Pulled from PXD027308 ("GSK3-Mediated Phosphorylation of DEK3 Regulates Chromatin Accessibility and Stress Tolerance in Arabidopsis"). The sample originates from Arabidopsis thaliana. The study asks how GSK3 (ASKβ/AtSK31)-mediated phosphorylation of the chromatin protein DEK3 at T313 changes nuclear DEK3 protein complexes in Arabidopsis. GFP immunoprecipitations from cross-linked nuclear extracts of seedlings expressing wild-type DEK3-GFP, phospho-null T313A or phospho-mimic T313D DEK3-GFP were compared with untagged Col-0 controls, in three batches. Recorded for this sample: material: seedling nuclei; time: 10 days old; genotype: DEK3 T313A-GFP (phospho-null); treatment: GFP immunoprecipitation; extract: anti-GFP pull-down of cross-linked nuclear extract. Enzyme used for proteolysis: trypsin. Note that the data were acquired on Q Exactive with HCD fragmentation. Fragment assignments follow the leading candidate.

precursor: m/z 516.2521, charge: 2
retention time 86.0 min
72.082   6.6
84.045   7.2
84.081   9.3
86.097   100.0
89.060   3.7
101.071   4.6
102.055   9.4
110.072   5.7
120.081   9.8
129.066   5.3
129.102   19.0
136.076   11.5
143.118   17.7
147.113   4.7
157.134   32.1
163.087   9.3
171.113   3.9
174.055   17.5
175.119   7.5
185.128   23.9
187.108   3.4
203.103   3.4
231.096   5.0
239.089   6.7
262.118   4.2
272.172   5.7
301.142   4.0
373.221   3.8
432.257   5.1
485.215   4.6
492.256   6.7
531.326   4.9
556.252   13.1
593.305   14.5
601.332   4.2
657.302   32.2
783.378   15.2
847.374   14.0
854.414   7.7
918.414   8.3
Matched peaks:
- y1 +R, 175.119
- y3 +M(+15.99)Y, 485.215
- y4 +A, 556.252
- y5 +T, 657.302
- y6 +W(+3.99), 847.374
- y7 +A, 918.414
- b2 +LA, 185.128
- y4-CH4SO, 492.256
- y5-CH4SO, 593.305
- y6-CH4SO, 783.378
- y7-CH4SO, 854.414
- a2, 157.134
- internal AW(+3.99), 262.118
- imm L/I, 86.097
- imm Y, 136.076
Peptide matches:
1. LAW(+3.99)TAM(+15.99)YR	90%
Mods: oxidation to kynurenine on W3 and oxidation on M6
Molecular formula: C46H70N12O13S
Precursor error: -0.9 ppm
Intensity explained: 62%
Stretches of unproven order: M6-Y7